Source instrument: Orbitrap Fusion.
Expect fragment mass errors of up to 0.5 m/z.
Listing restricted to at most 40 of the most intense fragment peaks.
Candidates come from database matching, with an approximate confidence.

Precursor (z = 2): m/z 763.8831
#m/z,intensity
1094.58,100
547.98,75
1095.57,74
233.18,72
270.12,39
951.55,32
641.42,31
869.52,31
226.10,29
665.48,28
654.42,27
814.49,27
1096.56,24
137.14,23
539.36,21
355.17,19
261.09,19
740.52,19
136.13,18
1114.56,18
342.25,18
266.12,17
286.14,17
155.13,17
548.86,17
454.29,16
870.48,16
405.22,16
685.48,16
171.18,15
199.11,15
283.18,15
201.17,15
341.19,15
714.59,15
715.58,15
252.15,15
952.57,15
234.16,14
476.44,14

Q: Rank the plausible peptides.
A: {"GDPYPQEVSATVQK[Label:13C(6)15N(2)]": "99%"}

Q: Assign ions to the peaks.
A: 1094.58 -> y10; 547.98 -> y10++; 1095.57 -> y10 isotope; 270.12 -> b3; 641.42 -> y6; 869.52 -> y8; 137.14 -> y1-H2O; 740.52 -> y7; 136.13 -> imm Y; 266.12 -> y2-NH3; 155.13 -> y1; 870.48 -> y8 isotope; 405.22 -> a4; 283.18 -> y2; 252.15 -> b3-H2O